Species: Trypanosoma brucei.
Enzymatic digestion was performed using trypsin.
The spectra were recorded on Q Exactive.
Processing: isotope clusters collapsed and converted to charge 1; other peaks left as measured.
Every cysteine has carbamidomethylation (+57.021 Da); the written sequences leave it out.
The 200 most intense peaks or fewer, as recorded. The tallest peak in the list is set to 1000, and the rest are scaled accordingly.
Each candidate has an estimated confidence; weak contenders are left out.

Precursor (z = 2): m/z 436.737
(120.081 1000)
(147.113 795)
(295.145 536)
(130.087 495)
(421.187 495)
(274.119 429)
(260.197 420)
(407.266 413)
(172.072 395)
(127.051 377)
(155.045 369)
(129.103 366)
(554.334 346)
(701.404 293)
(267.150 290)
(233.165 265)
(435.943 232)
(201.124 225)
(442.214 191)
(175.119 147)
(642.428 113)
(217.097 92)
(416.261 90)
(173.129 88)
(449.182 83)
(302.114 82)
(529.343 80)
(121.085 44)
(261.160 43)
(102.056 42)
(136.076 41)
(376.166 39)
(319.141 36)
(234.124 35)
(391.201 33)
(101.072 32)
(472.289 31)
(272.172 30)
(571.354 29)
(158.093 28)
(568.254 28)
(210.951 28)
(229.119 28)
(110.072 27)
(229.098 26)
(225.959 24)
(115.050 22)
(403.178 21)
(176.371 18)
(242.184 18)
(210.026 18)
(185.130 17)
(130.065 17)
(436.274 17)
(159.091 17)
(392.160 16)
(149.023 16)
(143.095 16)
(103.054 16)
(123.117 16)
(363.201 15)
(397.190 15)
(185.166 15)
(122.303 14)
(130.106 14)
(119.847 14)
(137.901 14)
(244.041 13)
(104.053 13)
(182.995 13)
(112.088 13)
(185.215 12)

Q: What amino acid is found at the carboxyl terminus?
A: Residue: lysine (K).

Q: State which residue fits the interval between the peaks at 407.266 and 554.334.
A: They sit 147.068 apart, and that matches phenylalanine (F) (residue mass 147.068).

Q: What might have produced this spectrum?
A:
1. GNFFFIK (prob. 98%)

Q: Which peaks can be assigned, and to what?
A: 147.113 -> y1 +K; 260.197 -> y2 +I; 407.266 -> y3 +F; 554.334 -> y4 +F; 701.404 -> y5 +F; 172.072 -> b2 +GN; 319.141 -> b3 +F; 129.103 -> y1-H2O; 130.087 -> y1-NH3; 155.045 -> b2-NH3; 302.114 -> b3-NH3; 449.182 -> b4-NH3; 233.165 -> internal FI-CO; 261.160 -> internal FI; 267.150 -> internal FF-CO; 295.145 -> internal FF; 442.214 -> internal FFF; 120.081 -> imm F; 121.085 -> imm F 13C; 130.106 -> y1-H2O 13C

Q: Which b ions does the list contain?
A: b2 and b3.

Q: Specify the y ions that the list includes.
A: y1, y2, y3, y4 and y5.

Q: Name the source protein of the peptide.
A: Intraflagellar transport protein IFT88, putative (Tb11.55.0006, Q386Y0), residues 492 to 498.

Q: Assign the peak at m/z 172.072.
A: Peak m/z 172.072 -> b2: the first 2 residues (GN), charge 1+.